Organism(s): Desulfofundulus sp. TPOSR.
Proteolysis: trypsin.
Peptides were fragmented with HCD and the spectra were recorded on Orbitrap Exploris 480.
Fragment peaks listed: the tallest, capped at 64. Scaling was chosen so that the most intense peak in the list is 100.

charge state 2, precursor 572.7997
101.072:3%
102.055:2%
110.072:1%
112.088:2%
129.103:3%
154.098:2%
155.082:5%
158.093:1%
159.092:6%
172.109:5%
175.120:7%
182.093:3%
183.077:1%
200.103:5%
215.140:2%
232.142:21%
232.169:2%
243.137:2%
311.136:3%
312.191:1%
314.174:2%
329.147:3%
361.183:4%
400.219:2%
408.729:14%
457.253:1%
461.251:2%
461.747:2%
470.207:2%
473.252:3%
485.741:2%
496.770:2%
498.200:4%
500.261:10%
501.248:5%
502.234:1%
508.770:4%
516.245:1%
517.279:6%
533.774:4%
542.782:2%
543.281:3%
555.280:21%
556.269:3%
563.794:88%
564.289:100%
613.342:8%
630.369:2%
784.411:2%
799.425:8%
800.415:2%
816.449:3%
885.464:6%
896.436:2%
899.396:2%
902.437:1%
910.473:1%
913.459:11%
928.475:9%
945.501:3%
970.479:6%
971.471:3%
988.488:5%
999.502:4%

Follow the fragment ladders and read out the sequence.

The neutral mass of the precursor (m/z 572.7997, 2+) is 1143.585 Da.

y series, read from the C-terminus, beginning at water plus a proton (19.018):
y1 175.120: +156.102 = R
y2 232.142: +57.022 = G
y3 361.183: +129.041 = E
y4 517.279: +156.096 = R
y5 630.369: +113.090 = L/I
y6 816.449: +186.080 = W
y7 945.501: +129.052 = E
Mass difference, last y ion to MH+: 199.09 = a gap, perhaps A + Q

Reading the b ions from the N-terminus, with a proton (1.007) as the start:
b2 200.103: +199.096 = a gap, perhaps A + Q
b3 329.147: +129.044 = E
b 784.411: +455.264 = residues left unassigned
b 913.459: +129.048 = E
b 970.479: +57.020 = G
How far from the last b ion to MH+ minus water? 156.10 = R

That gives <gap 199.096>EWLREGR; these steps do not settle the rest. L is written for L/I.

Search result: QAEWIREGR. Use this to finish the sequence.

QA accounts for the 199.096 gap (calc. 199.096).
Whole peptide: calculated 1143.579 Da, measured 1143.585.

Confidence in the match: near certain, 99%
Matched peaks:
101.072	a_1
102.055	immonium E
112.088	immonium R-17
158.093	y_1-17
159.092	immonium W
172.109	a_2
175.120	y_1
182.093	b_2-18
183.077	b_2-17
200.103	b_2
232.142	y_2
311.136	b_3-18
329.147	b_3
361.183	y_3
400.219	y_6-17^2+
408.729	y_6^2+
473.252	y_7^2+
485.741	b_8^2+
498.200	b_4-17
500.261	y_4-17
508.770	y_8^2+
517.279	y_4
563.794	precursor-18^2+
564.289	precursor-17^2+
613.342	y_5-17
630.369	y_5
784.411	b_6
799.425	y_6-17
816.449	y_6
885.464	a_7
896.436	b_7-17
913.459	b_7
928.475	y_7-17
945.501	y_7
970.479	b_8
999.502	y_8-17